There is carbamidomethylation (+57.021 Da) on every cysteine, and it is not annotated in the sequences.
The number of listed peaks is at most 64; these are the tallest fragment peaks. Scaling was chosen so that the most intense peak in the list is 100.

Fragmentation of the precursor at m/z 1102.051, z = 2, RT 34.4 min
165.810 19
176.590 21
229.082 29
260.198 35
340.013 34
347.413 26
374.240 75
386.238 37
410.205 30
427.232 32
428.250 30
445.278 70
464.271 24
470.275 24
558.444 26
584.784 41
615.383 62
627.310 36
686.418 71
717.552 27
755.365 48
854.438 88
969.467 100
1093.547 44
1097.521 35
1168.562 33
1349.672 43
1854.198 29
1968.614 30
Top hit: [Delta:H(2)C(2)]-KGTNAEGAVDQASFDAGIANIK, 60%; or other, 40%
Labelled peaks: {"b10": 969.47, "b9": 854.44, "y3": 374.24, "y7": 686.42, "y4": 445.28, "y6": 615.38, "b8": 755.37, "precursor-NH3²⁺": 1093.55, "y13": 1349.67, "b12²⁺": 584.78, "b6": 627.31, "b11": 1097.52, "y2": 260.20, "b12": 1168.56, "b4": 427.23, "y4-NH3": 428.25, "b4-NH3": 410.21}

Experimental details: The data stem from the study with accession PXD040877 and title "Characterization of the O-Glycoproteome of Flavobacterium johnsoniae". The material is from Flavobacterium johnsoniae UW101. Protease: trypsin. Instrument = Orbitrap Fusion Lumos.